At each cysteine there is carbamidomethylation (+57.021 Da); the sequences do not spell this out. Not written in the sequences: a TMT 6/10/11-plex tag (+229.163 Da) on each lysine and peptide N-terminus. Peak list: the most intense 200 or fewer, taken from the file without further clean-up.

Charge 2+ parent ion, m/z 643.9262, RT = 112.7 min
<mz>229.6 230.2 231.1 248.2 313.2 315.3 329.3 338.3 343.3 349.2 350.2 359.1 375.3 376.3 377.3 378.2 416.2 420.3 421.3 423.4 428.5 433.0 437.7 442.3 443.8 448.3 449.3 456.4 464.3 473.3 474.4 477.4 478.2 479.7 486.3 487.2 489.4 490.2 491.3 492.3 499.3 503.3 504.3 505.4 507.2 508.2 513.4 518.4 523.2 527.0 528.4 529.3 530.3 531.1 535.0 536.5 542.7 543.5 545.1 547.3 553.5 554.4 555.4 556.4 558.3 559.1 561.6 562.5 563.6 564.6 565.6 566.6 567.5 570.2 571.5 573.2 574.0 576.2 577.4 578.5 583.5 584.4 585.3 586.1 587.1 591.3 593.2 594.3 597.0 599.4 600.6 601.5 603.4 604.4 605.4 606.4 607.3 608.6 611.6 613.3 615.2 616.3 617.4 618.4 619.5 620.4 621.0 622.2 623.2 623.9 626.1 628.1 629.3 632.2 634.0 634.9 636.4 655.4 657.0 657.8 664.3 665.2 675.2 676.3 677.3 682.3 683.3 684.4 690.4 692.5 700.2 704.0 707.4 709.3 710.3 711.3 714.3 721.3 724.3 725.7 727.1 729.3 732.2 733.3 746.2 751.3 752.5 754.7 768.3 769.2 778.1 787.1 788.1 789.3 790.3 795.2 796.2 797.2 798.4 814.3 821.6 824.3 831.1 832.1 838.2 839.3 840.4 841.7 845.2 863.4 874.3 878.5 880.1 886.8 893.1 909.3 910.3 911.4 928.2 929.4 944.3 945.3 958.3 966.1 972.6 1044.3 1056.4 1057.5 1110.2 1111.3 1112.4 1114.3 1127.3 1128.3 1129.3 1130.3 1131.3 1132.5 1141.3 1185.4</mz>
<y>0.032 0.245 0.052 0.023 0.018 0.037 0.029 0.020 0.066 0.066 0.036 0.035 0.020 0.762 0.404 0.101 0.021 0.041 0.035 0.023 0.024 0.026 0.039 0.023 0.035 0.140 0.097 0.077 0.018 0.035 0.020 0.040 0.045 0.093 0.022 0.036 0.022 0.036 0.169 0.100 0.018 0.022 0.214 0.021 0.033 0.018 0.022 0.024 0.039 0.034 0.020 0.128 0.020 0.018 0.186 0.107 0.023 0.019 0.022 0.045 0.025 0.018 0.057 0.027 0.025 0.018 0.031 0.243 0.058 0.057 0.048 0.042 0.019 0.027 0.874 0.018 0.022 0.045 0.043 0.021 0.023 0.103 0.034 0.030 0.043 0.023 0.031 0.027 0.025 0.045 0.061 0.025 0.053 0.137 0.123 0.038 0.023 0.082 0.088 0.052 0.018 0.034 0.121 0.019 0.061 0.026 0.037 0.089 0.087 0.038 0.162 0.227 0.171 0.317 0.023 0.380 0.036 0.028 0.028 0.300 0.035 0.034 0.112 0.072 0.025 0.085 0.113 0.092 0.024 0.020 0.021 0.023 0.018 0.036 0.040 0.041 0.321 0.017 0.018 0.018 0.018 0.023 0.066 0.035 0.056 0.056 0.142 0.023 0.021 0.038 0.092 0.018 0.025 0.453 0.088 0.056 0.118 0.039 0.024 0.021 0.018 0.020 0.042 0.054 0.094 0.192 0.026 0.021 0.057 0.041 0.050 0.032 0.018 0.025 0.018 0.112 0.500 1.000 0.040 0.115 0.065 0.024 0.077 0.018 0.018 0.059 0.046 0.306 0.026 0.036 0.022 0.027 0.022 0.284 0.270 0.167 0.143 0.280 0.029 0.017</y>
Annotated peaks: {"315.3": "a1+", "343.3": "b1+", "376.3": "y1+", "456.4": "b2+", "491.3": "y2+", "555.4": "b3+", "556.4": "b3+ isotope", "604.4": "y3+", "634.9": "prec-H2O++", "683.3": "b4+", "911.4": "b6+"}
Assignment: LIVQLDK, 90%; alternatively LLLLNDK, 5%
More than one peptide fits the precursor and some of the fragments.
Chemical formula: C54[13C]8H109N11[15N]2O15 | Monoisotopic mass: 1285.8375 Da | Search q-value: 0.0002 | Source protein: Sodium-dependent phosphate transport protein 2B (SLC34A2, O95436)

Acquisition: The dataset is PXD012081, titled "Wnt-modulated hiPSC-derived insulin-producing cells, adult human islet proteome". Biological source: Homo sapiens. Conditions of this sample: run type: fraction series; material: hiPSC-derived pancreatic endocrine cells and adult pancreatic islets (mixed in TMT pool); extract: basic pH reversed-phase peptide fraction. Proteolysis was carried out with trypsin. Recorded with CID fragmentation (instrument: Orbitrap Fusion). Fragments were measured at unit resolution, so match them within 0.5 m/z.